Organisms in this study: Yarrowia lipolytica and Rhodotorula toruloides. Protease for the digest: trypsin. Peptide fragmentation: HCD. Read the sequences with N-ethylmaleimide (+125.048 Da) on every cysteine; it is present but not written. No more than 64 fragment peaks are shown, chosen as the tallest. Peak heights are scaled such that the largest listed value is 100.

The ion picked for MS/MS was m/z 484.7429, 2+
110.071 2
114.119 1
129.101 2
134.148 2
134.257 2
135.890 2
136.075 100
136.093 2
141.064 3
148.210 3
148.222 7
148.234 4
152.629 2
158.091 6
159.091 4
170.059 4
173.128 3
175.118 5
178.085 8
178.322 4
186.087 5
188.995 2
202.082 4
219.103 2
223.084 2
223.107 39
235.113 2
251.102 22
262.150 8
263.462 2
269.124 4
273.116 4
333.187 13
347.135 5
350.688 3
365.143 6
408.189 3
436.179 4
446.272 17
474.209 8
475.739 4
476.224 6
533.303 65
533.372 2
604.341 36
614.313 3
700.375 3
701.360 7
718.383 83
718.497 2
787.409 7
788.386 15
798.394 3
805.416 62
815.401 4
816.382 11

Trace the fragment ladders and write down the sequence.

Neutral mass 967.471 Da (precursor m/z 484.7429, 2+).

y ladder from the C-terminus, baseline water + proton = 19.018:
y1 175.118: +156.100 = R
y2 262.150: +87.032 = S
y3 333.187: +71.037 = A
y4 446.272: +113.085 = L/I
y5 533.303: +87.031 = S
y6 604.341: +71.038 = A
y7 718.383: +114.042 = N
y8 805.416: +87.033 = S
How far from the last y ion to MH+? 163.06 = Y

The b ions, taken from the N-terminus, build up from a proton (1.007):
b2 251.102: +250.095 = a gap consistent with S + Y
b3 365.143: +114.041 = N
b4 436.179: +71.036 = A

Answer: the peptide is YSNASLASR, with calculated mass 967.472 Da. Telling L from I takes more than these masses.

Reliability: 0.99
Explained peaks: 136.08: imm Y; 158.09: y1-NH3; 175.12: y1; 186.09: internal NA; 202.08: internal SN; 223.11: a2; 251.10: b2; 262.15: y2; 273.12: internal SNA; 333.19: y3; 347.14: b3-H2O; 350.69: y7-H2O++; 365.14: b3; 408.19: a4; 436.18: b4; 446.27: y4; 475.74: parent-H2O++; 476.22: parent-NH3++; 533.30: y5; 604.34: y6; 700.38: y7-H2O; 701.36: y7-NH3; 718.38: y7; 787.41: y8-H2O; 788.39: y8-NH3; 805.42: y8